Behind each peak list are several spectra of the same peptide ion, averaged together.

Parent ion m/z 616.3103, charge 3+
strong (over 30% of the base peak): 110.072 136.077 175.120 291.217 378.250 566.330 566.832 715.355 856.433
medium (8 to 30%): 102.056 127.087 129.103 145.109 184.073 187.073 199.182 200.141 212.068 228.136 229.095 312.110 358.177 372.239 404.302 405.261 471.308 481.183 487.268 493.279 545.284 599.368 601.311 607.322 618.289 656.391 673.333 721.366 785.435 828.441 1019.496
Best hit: (itraq4)-VENNNIYPNQNIDR [highly likely]
Mods: an iTRAQ 4-plex tag on the N-terminus
Elemental formula: C75[13C]3H123N24[15N]O27
Calculated monoisotopic mass: 1845.9091 Da
Intensity explained: 36%
Bond coverage: 6 of 13
Order not shown by the fragments: V1-N3, P8-D13
Assigned peaks: 175.12 y1, 856.43 y7, 1019.50 y8, 487.27 b3, 601.31 b4, 715.36 b5, 828.44 b6, 102.06 imm. E, 136.08 imm. Y, 145.11 whole tag

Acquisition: Derived from Plasmodium falciparum. Fragmentation type: HCD.